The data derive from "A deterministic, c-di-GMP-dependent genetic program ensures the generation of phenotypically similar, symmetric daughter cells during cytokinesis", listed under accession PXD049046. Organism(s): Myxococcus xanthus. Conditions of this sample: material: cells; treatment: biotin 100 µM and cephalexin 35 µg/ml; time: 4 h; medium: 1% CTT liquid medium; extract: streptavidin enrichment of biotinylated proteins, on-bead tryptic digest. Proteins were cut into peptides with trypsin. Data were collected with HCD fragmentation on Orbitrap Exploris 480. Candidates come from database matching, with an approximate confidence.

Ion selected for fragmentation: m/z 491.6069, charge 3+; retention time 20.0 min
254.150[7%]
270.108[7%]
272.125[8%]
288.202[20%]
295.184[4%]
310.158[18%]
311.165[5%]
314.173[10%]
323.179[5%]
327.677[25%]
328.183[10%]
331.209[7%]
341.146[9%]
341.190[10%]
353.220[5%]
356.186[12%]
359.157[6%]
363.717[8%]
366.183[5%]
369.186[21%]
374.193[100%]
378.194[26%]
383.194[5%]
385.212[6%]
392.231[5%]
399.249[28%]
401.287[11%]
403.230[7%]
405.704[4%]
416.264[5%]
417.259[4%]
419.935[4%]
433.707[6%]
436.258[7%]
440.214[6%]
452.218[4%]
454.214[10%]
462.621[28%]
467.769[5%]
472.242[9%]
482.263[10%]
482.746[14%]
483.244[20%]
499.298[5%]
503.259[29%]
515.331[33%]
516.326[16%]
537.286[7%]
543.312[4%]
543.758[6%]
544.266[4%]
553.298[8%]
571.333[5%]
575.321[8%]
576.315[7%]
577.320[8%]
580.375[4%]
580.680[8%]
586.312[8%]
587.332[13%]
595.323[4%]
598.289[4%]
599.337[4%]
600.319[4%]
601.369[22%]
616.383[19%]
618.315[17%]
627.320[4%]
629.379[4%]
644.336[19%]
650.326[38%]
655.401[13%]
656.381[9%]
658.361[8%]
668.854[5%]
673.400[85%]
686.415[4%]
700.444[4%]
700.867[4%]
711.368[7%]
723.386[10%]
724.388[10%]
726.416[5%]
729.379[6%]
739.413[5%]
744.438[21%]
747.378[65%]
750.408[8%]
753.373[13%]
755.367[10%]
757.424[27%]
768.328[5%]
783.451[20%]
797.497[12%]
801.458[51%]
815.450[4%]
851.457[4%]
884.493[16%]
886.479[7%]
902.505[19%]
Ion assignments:
288.202 → y(2) +IR
401.287 → y(3) +L
515.331 → y(4) +N
616.383 → y(5) +T
673.400 → y(6) +G
744.438 → y(7) +A
801.458 → y(8) +G
902.505 → y(9) +T
314.173 → b(3) +IAE
385.212 → b(4) +A
472.242 → b(5) +S
729.379 → b(8) +VTG
656.381 → y(6)-NH3
363.717 → y(7)-H2O 2+
783.451 → y(8)-H2O
392.231 → y(8)-H2O 2+
884.493 → y(9)-H2O
553.298 → b(6)-H2O
711.368 → b(8)-H2O
272.125 → AEA internal
359.157 → AEAS internal
Likeliest peptide: IAEASVTGAGTNLIR (99%)
Modifications: none
Chemical formula: C62H109N19O22
Calculated mass: 1471.7995 Da
Precursor error: -0.4 ppm
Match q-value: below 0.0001
Protein: Putative K(+)-stimulated pyrophosphate-energized sodium pump (hppA, Q1DBQ0)
Neutral mass: 1471.799 Da
Stretches of unproven order: I1-E3, I14-R15